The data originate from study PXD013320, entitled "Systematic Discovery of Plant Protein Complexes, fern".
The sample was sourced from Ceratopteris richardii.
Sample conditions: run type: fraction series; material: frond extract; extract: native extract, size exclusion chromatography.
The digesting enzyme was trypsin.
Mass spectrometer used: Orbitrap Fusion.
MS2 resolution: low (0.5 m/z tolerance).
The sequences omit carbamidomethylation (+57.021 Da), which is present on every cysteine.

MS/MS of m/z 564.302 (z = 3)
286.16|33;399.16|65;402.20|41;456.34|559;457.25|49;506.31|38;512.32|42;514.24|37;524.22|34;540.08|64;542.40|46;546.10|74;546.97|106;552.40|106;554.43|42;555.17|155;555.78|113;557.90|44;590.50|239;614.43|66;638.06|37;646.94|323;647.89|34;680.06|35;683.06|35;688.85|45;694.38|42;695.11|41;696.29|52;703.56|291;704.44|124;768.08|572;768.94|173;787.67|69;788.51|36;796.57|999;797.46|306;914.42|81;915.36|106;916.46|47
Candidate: VGELLTTEDVDFKPK (highly likely, 90%)
Modifications: none
Formula: C76H123N17O26
Calculated monoisotopic mass: 1689.8825 Da
Backbone bonds with an ion: 5 of 14
Order not fixed by the main ion series: T6-K15
Fragment matches: 286.16: b3 | 399.16: b4 | 512.32: b5 | 590.50: y10++ | 646.94: y11++ | 703.56: y12++ | 768.08: y13++ | 796.57: y14++